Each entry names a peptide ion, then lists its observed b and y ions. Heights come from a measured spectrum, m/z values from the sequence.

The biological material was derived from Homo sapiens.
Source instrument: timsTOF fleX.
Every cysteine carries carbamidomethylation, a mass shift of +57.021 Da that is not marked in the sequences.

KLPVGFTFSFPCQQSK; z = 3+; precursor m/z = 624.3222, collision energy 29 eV
615.285 12 = y10(2+); 819.411 12 = b14(2+); 890.513 13 = b8; 894.414 100 = y7; 977.545 64 = b9;
981.446 42 = y8; 1124.614 45 = b10

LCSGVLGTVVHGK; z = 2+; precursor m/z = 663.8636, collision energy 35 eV
810.483 41 = y8; 909.552 25 = y9; 966.573 32 = y10; 986.534 14 = b10; 1053.605 100 = y11

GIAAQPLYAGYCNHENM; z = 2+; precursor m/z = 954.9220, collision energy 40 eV
885.483 100 = b9; 942.504 41 = b10; 967.340 69 = y7; 1024.361 34 = y8; 1095.398 20 = y9

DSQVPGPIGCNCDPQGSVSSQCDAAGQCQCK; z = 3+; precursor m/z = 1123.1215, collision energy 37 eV
780.313 48 = y6; 851.350 19 = y7; 851.426 44 = b9; 871.848 92 = y16(2+); 984.404 72 = y18(2+);
1011.456 72 = b10; 1037.414 100 = y9; 1041.917 84 = y19(2+); 1125.499 19 = b11

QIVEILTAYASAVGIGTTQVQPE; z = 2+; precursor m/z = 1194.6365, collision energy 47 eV
797.477 24 = b7; 859.416 37 = y8; 868.514 72 = b8; 972.500 21 = y9; 1029.521 100 = y10;
1031.577 44 = b9; 1102.614 20 = b10; 1128.589 28 = y11

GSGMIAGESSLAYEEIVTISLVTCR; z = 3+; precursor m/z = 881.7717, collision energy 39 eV
735.382 15 = y6; 790.340 41 = b9; 848.466 26 = y7; 877.372 16 = b10; 949.514 100 = y8;
990.456 13 = b11; 1048.582 37 = y9; 1061.493 59 = b12; 1290.709 6 = y11; 1293.643 13 = y24(2+)